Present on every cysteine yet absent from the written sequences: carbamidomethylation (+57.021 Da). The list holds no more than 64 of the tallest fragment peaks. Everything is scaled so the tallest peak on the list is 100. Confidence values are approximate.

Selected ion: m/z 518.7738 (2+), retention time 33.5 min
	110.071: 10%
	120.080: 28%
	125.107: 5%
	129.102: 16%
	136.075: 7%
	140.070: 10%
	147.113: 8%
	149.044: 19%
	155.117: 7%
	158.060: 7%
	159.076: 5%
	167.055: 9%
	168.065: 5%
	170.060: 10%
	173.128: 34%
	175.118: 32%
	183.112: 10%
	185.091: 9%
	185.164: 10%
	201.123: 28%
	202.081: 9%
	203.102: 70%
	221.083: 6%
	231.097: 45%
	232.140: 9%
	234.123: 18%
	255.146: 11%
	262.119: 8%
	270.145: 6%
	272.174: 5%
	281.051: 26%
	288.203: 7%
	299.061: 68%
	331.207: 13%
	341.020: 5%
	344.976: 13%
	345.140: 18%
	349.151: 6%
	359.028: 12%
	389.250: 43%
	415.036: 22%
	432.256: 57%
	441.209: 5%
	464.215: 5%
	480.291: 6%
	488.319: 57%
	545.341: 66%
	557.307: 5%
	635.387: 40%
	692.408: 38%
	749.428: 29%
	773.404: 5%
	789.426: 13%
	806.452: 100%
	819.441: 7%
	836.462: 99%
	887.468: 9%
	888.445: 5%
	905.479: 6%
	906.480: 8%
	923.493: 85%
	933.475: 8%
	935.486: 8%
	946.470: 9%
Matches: {"TENFLTVGR": "99%"}
Monoisotopic mass: 1035.5349 Da
Bond coverage: 8 of 8
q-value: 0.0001
Taxon: Saccharomyces cerevisiae
Measured neutral mass: 1035.533 Da
Identified fragments: 806.452 (y7), 203.102 (a2), 545.341 (y5), 432.256 (y4), 231.097 (b2), 692.408 (y6), 175.118 (y1), 120.080 (immonium F), 345.140 (b3), 789.426 (y7-17), 331.207 (y3), 232.140 (y2), 935.486 (y8)
Probable co-eluting peptide: LSSNFVTIR/2 at m/z 518.79, with 201.123 (b2), 288.203 (y2), 389.250 (y3), 488.319 (y4), 635.387 (y5), 749.428 (y6), 836.462 (y7), 923.493 (y8)

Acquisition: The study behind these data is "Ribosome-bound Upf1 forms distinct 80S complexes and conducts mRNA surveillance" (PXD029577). The sample was obtained from Saccharomyces cerevisiae. The study asks when and how the nonsense-mediated mRNA decay factors Upf1, Upf2 and Upf3 associate with ribosomes in yeast. FLAG-tagged wild-type and mutant Upf proteins were immunopurified with their bound ribosomes, and the input and immunopurified ribosome fractions were analysed by mass spectrometry. Biological triplicates of each strain were measured in technical triplicate. Proteins were subjected to digestion with trypsin.